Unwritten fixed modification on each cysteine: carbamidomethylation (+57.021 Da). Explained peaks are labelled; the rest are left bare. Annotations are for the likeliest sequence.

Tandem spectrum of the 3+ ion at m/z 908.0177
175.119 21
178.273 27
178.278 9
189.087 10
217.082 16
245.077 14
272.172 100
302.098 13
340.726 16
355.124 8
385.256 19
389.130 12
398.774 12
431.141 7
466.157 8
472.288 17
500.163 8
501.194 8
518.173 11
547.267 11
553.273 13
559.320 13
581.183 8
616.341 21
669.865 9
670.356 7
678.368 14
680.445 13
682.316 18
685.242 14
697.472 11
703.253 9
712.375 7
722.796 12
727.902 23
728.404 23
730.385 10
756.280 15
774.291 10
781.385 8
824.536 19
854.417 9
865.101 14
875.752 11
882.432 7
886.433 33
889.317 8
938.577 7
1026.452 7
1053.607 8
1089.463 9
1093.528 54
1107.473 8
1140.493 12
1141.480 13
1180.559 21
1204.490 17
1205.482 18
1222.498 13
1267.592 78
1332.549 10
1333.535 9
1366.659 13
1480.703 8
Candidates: unidentified
Measured neutral mass: 2721.031 Da

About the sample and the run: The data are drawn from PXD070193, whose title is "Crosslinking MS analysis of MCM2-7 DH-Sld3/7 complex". The sample comes from Saccharomyces cerevisiae. Conditions of this sample: run type: fraction series; material: purified MCM2-7 double hexamer-Sld3/Sld7 protein complex; treatment: BS3 crosslinking; dose: 5 mM BS3; extract: tryptic peptides, size exclusion enriched crosslinked peptides; fraction: SEC fraction 8. The peptides result from digestion with trypsin. Tandem mass spectra were obtained on Orbitrap Fusion Lumos.